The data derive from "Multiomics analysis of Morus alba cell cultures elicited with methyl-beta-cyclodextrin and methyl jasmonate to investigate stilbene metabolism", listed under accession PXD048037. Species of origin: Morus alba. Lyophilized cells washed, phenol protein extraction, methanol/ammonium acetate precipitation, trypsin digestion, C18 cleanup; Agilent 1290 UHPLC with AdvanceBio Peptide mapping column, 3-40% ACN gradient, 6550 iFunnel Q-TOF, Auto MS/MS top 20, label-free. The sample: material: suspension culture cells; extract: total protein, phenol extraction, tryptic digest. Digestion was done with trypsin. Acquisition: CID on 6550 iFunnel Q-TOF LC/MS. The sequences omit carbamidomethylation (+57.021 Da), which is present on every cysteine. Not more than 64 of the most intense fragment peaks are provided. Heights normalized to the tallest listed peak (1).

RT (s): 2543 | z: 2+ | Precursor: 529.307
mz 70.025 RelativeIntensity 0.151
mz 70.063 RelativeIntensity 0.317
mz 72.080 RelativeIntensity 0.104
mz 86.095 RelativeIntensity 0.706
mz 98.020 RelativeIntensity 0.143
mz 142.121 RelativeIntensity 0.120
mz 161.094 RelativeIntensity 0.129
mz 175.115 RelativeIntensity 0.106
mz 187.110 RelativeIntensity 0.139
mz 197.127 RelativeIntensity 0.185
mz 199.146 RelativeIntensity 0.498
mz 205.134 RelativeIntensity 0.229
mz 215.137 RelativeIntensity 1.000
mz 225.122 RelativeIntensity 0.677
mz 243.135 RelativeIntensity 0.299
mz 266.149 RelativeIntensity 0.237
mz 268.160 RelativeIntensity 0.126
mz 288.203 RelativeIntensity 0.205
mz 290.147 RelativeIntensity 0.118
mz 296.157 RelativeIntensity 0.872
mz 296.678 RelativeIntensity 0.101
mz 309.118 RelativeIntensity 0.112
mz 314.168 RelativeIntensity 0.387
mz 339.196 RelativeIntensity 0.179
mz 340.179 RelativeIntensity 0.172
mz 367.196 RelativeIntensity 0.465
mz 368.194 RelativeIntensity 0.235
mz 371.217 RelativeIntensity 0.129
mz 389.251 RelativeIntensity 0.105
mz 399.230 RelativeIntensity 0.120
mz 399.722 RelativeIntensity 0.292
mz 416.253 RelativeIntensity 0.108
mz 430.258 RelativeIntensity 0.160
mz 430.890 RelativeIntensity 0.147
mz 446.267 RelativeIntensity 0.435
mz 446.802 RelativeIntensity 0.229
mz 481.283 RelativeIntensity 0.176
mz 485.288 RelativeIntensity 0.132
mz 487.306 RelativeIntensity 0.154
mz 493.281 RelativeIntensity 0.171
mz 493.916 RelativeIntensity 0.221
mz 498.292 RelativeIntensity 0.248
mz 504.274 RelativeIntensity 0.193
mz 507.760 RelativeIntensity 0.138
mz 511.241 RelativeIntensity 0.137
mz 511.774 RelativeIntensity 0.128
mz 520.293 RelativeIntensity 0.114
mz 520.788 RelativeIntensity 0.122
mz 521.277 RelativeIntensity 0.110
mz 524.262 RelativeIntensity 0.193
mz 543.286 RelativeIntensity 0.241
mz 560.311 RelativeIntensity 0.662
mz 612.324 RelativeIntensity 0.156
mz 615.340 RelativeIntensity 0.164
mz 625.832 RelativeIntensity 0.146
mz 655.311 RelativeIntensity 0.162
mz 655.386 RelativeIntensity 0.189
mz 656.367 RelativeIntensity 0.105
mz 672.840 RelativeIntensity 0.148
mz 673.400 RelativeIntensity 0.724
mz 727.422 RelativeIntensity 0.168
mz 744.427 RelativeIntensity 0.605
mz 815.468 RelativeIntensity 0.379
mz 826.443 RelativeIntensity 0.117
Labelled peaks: 175.115 [y1 +R] | 288.203 [y2 +I] | 389.251 [y3 +T] | 446.267 [y4 +G] | 560.311 [y5 +N] | 673.400 [y6 +L] | 744.427 [y7 +A] | 815.468 [y8 +A] | 243.135 [b2 +EL] | 314.168 [b3 +A] | 498.292 [b5 +AL] | 612.324 [b6 +N] | 543.286 [y5-NH3] | 655.386 [y6-H2O] | 656.367 [y6-NH3] | 727.422 [y7-NH3] | 399.230 [y8-H2O 2+] | 399.722 [y8-NH3 2+] | 225.122 [b2-H2O] | 296.157 [b3-H2O] | 367.196 [b4-H2O] | 215.137 [a2] | 520.293 [p-H2O 2+] | 520.788 [p-NH3 2+] | 86.095 [L/I immonium]
Likeliest peptide: ELAALNGTIR
Assignment confidence: 0.99
Modified residues: none
Intensity explained: 59%
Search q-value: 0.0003